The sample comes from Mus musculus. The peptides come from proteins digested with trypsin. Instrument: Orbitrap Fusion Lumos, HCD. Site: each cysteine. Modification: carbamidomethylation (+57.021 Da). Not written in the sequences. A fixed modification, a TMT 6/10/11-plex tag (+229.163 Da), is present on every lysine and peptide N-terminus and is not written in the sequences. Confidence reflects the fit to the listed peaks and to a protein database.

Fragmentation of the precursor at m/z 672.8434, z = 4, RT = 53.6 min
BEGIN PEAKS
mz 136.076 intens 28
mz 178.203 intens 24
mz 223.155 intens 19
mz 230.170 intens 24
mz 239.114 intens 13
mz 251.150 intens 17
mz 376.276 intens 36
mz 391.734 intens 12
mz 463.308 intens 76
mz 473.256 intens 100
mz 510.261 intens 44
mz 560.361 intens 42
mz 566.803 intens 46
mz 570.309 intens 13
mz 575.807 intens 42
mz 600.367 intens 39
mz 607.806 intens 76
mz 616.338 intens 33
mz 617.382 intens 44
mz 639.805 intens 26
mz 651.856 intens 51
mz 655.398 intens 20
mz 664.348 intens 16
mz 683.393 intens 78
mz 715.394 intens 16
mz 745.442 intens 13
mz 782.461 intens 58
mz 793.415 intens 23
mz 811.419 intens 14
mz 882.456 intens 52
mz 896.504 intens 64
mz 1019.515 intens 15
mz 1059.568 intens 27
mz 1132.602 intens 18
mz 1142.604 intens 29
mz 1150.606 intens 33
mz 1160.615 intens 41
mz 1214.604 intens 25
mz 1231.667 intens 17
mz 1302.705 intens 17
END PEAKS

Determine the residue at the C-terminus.
K (lysine).

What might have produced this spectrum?
ENPLVNYTHLPTAM(ox)M(ox)DHSK, confident

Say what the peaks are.
376.28 = y1; 463.31 = y2; 600.37 = y3; 715.39 = y4; 639.81 = y9^2+; 473.26 = b2; 570.31 = b3; 683.39 = b4; 782.46 = b5; 896.50 = b6; 1059.57 = b7; 1160.62 = b8; 223.16 = y2-H2O^2+; 1214.60 = y9-CH4SO; 607.81 = y9-CH4SO^2+; 1142.60 = b8-H2O; 655.40 = a4; 239.11 = TH internal; 251.15 = HL internal; 136.08 = immonium Y; 230.17 = intact tag

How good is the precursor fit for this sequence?
The theoretical m/z is 672.8436, which gives an error of -0.3 ppm.

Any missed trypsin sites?
No missed cleavages.

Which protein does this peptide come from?
Sulfotransferase 1B1 (Sult1b1, Q9QWG7), residues 235 to 253.

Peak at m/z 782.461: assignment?
Peak at m/z 782.461, assigned b5: the first 5 residues (ENPLV), charge 1+.